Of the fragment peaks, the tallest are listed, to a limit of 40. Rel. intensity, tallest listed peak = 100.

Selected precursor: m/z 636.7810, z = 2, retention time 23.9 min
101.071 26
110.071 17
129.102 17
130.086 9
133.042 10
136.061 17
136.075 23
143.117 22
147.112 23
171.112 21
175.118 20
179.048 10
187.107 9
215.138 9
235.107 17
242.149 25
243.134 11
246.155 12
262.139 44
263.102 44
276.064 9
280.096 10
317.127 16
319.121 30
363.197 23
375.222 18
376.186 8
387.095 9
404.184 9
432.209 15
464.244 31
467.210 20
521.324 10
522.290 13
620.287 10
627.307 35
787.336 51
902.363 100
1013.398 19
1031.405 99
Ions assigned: 101.071 is a2; 133.042 is imm. C(cam); 136.075 is imm. Y; 143.117 is int GI-CO; 171.112 is int GI; 175.118 is y1; 215.138 is int IE-CO; 242.149 is b3; 243.134 is int IE; 276.064 is int DC(+57.02); 363.197 is y3; 464.244 is y4; 627.307 is y5; 787.336 is y6; 902.363 is y7; 1013.398 is y8-H2O; 1031.405 is y8
Sequence: AGIEDC(+57.02)YTSTR - confident, 99%
Modifications: carbamidomethylation on C6
Formula: C51H81N15O21S
Cleavages seen: 7 of 10
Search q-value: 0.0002
Protein: Small ribosomal subunit protein uS5 (LOC116291172, A0A6P8HCJ6)
Residues: 201-211
Peptide ends: one end was not made by the enzyme
Order not shown by the fragments: A1-I3, S9-T10

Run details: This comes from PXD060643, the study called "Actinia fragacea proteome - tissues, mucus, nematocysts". Biological source: Actinia fragacea. Sample conditions: extract: SDT buffer protein extract, trypsin digest. Enzymatic digestion was performed using trypsin. Instrument of acquisition: Q Exactive HF.